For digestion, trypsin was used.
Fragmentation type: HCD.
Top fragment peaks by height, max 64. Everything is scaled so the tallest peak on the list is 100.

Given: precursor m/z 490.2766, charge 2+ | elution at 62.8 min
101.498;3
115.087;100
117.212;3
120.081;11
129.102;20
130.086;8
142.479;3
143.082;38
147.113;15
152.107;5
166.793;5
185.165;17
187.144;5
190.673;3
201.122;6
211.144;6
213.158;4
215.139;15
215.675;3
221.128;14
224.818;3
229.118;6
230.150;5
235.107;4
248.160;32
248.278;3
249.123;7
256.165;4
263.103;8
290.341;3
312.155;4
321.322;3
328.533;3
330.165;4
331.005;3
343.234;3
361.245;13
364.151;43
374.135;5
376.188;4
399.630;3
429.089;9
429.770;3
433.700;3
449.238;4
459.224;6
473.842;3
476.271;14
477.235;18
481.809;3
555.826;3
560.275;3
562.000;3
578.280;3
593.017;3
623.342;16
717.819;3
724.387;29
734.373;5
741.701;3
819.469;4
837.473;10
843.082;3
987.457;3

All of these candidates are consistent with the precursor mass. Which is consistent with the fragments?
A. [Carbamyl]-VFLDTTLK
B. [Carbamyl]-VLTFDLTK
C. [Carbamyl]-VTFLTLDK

[Carbamyl]-VLTFDLTK (B).

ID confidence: firm
Fragment ions: 147.113 (y1) | 248.160 (y2) | 361.245 (y3) | 476.271 (y4) | 623.342 (y5) | 724.387 (y6) | 837.473 (y7) | 143.082 (b1) | 256.165 (b2) | 129.102 (y1-H2O) | 130.086 (y1-NH3) | 230.150 (y2-H2O) | 343.234 (y3-H2O) | 819.469 (y7-H2O) | 115.087 (a1) | 187.144 (internal-LT-CO) | 201.122 (internal-DL-CO) | 215.139 (internal-LT) | 221.128 (internal-TF-CO) | 229.118 (internal-DL) | 235.107 (internal-FD-CO) | 249.123 (internal-TF) | 263.103 (internal-FD) | 312.155 (internal-DLT-H2O) | 330.165 (internal-DLT) | 364.151 (internal-TFD) | 376.188 (internal-FDL) | 477.235 (internal-LTFD) | 120.081 (F immonium)